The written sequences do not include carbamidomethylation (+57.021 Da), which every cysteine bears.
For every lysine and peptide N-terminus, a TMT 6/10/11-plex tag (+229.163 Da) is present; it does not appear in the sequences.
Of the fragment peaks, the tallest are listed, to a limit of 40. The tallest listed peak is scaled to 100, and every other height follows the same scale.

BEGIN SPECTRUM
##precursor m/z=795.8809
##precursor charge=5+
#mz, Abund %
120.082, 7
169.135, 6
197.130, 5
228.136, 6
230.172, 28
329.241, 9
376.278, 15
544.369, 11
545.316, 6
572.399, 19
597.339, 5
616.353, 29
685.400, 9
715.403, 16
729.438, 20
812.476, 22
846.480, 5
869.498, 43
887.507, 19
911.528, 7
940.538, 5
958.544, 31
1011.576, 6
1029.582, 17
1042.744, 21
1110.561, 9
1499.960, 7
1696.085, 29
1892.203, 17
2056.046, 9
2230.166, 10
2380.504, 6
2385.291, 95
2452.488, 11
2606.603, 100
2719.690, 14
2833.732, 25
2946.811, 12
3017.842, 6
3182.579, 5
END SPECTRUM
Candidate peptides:
1) EVSALTGAALNLPEMKPVPVTIQDKLPVK (98%)
Formula: C170[13C]16H316N38[15N]4O49S; Mass error: +0.4 ppm; Intensity explained: 74%; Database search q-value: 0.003; Taxon: Cupriavidus necator; Stretches of unproven order: E1-S3, T6-G7, P13-E14, M15-K16, P17-V18, P19-V20, T21-D24, K25-L26, P27-V28
Fragment assignments:
- 376.28: y1
- 572.40: y3
- 1042.74: y5
- 1499.96: y9
- 1696.09: y11
- 1892.20: y13
- 2380.50: y15
- 2606.60: y17
- 2719.69: y18
- 2833.73: y19
- 2946.81: y20
- 3017.84: y21
- 545.32: b3
- 616.35: b4
- 729.44: b5
- 887.51: b7
- 958.54: b8
- 1029.58: b9
- 812.48: b6-H2O
- 869.50: b7-H2O
- 940.54: b8-H2O
- 1011.58: b9-H2O
- 169.14: int(PV-CO)
- 197.13: int(PV)
- 228.14: int(LN)
- 715.40: int(PEMK)
- 911.53: int(PEMKPV)
- 230.17: intact tag

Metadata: The sample analysed here came from Cupriavidus necator H16. Conditions of this sample: strain: H16; material: cells. The proteins underwent trypsin digestion. Acquisition was done on Q Exactive. Charge deconvolution was applied to those fragments whose charge was readable.